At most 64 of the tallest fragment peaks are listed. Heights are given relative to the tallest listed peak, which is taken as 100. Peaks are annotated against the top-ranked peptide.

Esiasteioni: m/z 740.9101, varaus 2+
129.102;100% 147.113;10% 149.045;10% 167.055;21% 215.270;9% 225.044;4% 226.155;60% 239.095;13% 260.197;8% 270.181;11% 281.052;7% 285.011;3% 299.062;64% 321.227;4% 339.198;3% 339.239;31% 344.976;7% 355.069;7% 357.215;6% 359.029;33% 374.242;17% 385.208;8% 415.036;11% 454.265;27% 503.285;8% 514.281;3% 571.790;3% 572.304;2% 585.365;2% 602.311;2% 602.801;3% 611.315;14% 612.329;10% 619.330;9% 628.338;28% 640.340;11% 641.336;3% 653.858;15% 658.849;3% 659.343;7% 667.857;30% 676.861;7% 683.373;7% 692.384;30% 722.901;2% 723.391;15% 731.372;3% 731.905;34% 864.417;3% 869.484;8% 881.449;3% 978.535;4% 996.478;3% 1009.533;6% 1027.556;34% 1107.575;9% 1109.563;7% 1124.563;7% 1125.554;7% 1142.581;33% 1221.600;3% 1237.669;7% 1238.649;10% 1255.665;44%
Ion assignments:
| m/z | ion |
|---|---|
| 147.11 | y1 |
| 260.20 | y2 |
| 374.24 | y3 |
| 503.29 | y4 |
| 640.34 | y5 |
| 869.48 | y7 |
| 1027.56 | y9 |
| 514.28 | y9++ |
| 1142.58 | y10 |
| 571.79 | y10++ |
| 1255.67 | y11 |
| 628.34 | y11++ |
| 692.38 | y12++ |
| 226.16 | b2 |
| 339.24 | b3 |
| 454.27 | b4 |
| 612.33 | b6 |
| 978.54 | b9 |
| 1107.58 | b10 |
| 611.32 | b11++ |
| 667.86 | b12++ |
| 129.10 | y1-H2O |
| 357.22 | y3-NH3 |
| 1009.53 | y9-H2O |
| 1124.56 | y10-H2O |
| 1125.55 | y10-NH3 |
| 1237.67 | y11-H2O |
| 1238.65 | y11-NH3 |
| 619.33 | y11-H2O++ |
| 683.37 | y12-H2O++ |
| 321.23 | b3-H2O |
| 602.31 | b11-H2O++ |
| 602.80 | b11-NH3++ |
| 658.85 | b12-H2O++ |
| 659.34 | b12-NH3++ |
| 731.91 | prec-H2O++ |
Suggested sequence: PKLDGTKTHENLK 99%
Mods: none | Elemental formula: C64H109N19O21 | Theoretical neutral mass: 1479.8045 Da | Error: +0.7 ppm | Bonds covered: 10 of 12 | Protein: Rubrerythrin (Rr) (FRAAL5116, Q0RFI7) | Protein positions: 2-14 | Measured neutral mass: 1479.806 Da | Order taken from the database: G5-T6, K7-T8

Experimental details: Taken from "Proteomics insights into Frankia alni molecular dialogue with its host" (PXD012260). Origin (species): Frankia alni ACN14a. Sample details: strain: ACN14a. Cleaved with trypsin. Measurements were performed with Q Exactive as the instrument.